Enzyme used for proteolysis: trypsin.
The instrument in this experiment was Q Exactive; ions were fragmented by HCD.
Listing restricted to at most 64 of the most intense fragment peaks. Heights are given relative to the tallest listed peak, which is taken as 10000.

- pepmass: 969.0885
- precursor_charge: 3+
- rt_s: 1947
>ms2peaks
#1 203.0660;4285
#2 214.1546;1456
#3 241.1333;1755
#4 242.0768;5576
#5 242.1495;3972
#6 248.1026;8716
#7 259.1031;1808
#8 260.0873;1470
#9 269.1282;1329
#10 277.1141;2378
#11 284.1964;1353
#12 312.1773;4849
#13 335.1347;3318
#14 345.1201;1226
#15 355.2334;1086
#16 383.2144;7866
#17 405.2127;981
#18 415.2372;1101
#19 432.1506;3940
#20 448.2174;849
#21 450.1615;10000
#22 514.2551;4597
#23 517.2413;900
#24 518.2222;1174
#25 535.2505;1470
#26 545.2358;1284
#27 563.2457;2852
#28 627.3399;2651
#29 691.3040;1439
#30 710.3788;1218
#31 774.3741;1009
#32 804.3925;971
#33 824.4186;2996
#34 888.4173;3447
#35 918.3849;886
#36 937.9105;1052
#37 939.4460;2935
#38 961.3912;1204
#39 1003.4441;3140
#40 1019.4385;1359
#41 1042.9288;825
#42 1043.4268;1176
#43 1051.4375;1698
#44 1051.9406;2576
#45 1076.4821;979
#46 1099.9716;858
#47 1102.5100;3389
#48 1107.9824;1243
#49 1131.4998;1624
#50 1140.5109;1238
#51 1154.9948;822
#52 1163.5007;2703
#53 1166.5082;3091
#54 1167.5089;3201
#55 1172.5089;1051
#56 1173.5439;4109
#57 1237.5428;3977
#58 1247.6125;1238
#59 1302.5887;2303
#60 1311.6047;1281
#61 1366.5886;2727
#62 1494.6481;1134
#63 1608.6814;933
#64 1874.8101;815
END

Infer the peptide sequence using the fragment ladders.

Precursor at m/z 969.0885 and 3+, hence neutral mass 2904.244 Da.

y series, C-terminal end first, starting from the mass of water plus a proton (19.018):
y2 312.1773: +293.1595 = a gap that may be H + R (this step gives no order)
y3 383.2144: +71.0371 = A
y4 514.2551: +131.0407 = M
y5 627.3399: +113.0848 = L/I
y6 774.3741: +147.0342 = M(+15.99)
y7 888.4173: +114.0432 = N
y8 1003.4441: +115.0268 = D
y9 1166.5082: +163.0641 = Y
y10 1237.5428: +71.0346 = A
y11 1366.5886: +129.0458 = E
y12 1494.6481: +128.0595 = Q
y13 1608.6814: +114.0333 = N
Gap from the last y ion to MH+: 1296.57 = a stretch that the mass alone does not identify

b ions, from the N-terminus, starting at a proton (1.007):
b2 203.0660: +202.0587 = a gap that may be A + M, or D + S (this step gives no order)
b3 260.0873: +57.0213 = G
b4 450.1615: +190.0742 = W(+3.99)
b5 563.2457: +113.0842 = L/I
b6 691.3040: +128.0583 = Q
b7 804.3925: +113.0885 = L/I

Given the precursor mass, the b ion at 804.3925 and the y ion at 1608.6814 break bonds that are 493.18 apart: a stretch that the mass alone does not identify

Partial sequence: [202.0587 Da]GW[Trp->Kynurenin]LQL[493.18 Da]NQEAYDNM[Oxidation]LMA[293.1595 Da]. Each L may be isoleucine.

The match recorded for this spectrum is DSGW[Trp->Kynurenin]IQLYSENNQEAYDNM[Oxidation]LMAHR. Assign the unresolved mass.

202.0587 Da is DS, whose residues add up to 202.059.
493.18 Da is YSEN, whose residues add up to 493.181.
293.1595 Da is HR, whose residues add up to 293.160.
Peptide mass: 2904.244 Da (calculated).

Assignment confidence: very likely
Ions assigned: 203.0660 b2 | 214.1546 internal IQ-CO | 242.0768 b3-H2O | 242.1495 internal IQ | 248.1026 internal GW[Trp->Kynurenin] | 260.0873 b3 | 312.1773 y2 | 335.1347 internal SGW[Trp->Kynurenin] | 355.2334 internal IQL | 383.2144 y3 | 405.2127 internal QLY | 432.1506 b4-H2O | 448.2174 internal SGW[Trp->Kynurenin]I | 450.1615 b4 | 514.2551 y4 | 535.2505 a5 | 545.2358 b5-H2O | 563.2457 b5 | 627.3399 y5 | 691.3040 b6 | 710.3788 y6-CH4SO | 774.3741 y6 | 804.3925 b7 | 824.4186 y7-CH4SO | 888.4173 y7 | 939.4460 y8-CH4SO | 961.3912 y16-NH3^2 | 1003.4441 y8 | 1019.4385 y17-CH4SO^2 | 1042.9288 y17-NH3^2 | 1043.4268 y17-NH3^2 isotope | 1051.4375 y17^2 | 1051.9406 y17^2 isotope | 1102.5100 y9-CH4SO | 1107.9824 y18^2 | 1163.5007 y19-NH3^2 | 1166.5082 y9 | 1167.5089 y9 isotope | 1173.5439 y10-CH4SO | 1237.5428 y10 | 1302.5887 y11-CH4SO | 1366.5886 y11 | 1494.6481 y12 | 1608.6814 y13 | 1874.8101 y16-CH4SO